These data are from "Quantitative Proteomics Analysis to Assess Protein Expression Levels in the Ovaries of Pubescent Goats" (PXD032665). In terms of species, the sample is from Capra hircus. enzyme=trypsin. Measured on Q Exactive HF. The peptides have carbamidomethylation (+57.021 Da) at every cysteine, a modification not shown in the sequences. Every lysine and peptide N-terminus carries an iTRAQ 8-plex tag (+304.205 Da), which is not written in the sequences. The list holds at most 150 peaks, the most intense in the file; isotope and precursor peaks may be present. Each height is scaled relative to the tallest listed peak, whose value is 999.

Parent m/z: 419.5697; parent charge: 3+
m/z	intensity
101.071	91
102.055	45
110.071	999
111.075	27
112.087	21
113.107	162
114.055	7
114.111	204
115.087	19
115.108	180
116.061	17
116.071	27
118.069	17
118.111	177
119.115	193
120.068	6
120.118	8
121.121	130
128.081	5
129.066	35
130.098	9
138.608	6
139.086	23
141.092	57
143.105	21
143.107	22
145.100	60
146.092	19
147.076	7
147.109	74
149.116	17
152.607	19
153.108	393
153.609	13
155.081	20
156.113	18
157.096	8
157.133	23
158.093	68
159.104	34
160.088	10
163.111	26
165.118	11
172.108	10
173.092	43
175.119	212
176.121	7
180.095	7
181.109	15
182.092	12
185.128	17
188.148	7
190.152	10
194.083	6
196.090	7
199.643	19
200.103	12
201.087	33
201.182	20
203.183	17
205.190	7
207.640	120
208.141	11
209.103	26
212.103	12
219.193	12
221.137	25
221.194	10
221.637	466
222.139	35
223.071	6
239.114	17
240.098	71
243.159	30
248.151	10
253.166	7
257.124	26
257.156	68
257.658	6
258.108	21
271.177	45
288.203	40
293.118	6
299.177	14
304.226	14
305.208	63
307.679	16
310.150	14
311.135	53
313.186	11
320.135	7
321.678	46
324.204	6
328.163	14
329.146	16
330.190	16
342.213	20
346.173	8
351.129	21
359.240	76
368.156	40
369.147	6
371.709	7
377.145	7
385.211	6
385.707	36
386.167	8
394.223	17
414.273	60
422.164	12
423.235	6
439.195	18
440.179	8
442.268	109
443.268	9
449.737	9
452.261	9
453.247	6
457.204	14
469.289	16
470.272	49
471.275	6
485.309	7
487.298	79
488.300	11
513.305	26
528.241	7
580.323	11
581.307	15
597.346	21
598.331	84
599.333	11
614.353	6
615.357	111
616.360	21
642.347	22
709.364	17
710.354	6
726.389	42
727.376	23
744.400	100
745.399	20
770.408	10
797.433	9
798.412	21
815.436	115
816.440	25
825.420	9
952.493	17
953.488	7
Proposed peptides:
#1 HAEQQALR (prob. 99%)
Elemental formula: C46[13C]7H89N18[15N]O16 | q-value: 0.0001 | Protein's organism: Capra hircus
Annotated peaks: y1 at 175.119; y2 at 288.203; y3 at 359.240; y4 at 487.298; y5 at 615.357; y6 at 744.400; y7 at 815.436; b1 at 442.268; b1²⁺ at 221.637; b2 at 513.305; b2²⁺ at 257.156; b3 at 642.347; b3²⁺ at 321.678; b4 at 770.408; b4²⁺ at 385.707; b5²⁺ at 449.737; y1-NH3 at 158.093; y2-NH3 at 271.177; y3-NH3 at 342.213; y4-H2O at 469.289; y4-NH3 at 470.272; y5-NH3 at 598.331; y6-H2O at 726.389; y6-NH3 at 727.376; y7-H2O at 797.433; y7-NH3 at 798.412; b2-H2O²⁺ at 248.151; a1 at 414.273; a2 at 485.309; a3 at 614.353; int. AL-CO at 157.133; int. QA-CO at 172.108; int. AE-CO at 173.092; int. AL at 185.128; int. QA at 200.103; int. AE at 201.087; int. EQ-H2O at 240.098; int. QQ at 257.124; int. EQ at 258.108; int. AEQ-H2O at 311.135; int. QAL at 313.186; int. QQA at 328.163; int. AEQ at 329.146; int. EQQ-H2O at 368.156; int. EQQ at 386.167; int. AEQQ at 457.204; imm Q at 101.071; imm E at 102.055; imm H at 110.071; imm R-NH3 at 112.087; reporter ion at 113.107; reporter ion at 114.111; reporter ion at 115.108; reporter ion at 118.111; reporter ion at 119.115; reporter ion at 120.118; reporter ion at 121.121; imm H isotope at 111.075; y1 isotope at 176.121; b1²⁺ isotope at 222.139; b2²⁺ isotope at 257.658; b1 isotope at 443.268; y4-NH3 isotope at 471.275; y4 isotope at 488.300; y5-NH3 isotope at 599.333; y5 isotope at 616.360; y6 isotope at 745.399; y7 isotope at 816.440